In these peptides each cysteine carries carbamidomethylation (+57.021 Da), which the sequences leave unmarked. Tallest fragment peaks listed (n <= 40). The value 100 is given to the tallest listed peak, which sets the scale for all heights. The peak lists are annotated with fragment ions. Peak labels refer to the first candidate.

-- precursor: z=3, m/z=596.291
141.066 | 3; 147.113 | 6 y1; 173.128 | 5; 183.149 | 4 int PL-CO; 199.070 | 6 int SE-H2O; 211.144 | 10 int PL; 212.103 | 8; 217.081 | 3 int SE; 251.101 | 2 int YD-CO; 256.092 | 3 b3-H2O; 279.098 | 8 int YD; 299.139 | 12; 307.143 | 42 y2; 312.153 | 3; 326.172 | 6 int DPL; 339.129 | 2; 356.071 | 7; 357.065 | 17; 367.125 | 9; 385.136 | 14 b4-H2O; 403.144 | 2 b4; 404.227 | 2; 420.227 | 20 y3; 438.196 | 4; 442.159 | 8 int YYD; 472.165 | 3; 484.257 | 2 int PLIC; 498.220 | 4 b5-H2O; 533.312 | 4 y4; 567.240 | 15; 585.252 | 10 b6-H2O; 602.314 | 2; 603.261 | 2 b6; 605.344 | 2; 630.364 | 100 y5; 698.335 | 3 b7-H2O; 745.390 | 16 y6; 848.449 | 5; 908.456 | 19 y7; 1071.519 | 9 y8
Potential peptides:
1. EGSEISIYYDPLICK, probability 0.98
Modified residues: only the fixed ones
Theoretical neutral mass: 1785.8495 Da
Share of listed intensity explained: 75%
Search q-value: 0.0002
From protein: Propionyl-CoA carboxylase alpha chain, mitochondrial (pcca-1, Q19842)
Residues: 423-437
Organism: Caenorhabditis elegans

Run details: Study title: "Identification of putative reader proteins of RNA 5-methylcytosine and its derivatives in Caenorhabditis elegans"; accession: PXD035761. The sample derives from Caenorhabditis elegans. The sample: material: whole worm lysate, RNA bait pulldown; time: gravid adult; medium: NGM plates with E. coli HB101. The peptides result from digestion with trypsin. The peptides were measured on Q Exactive. Charge deconvolution was applied to those fragments whose charge was readable.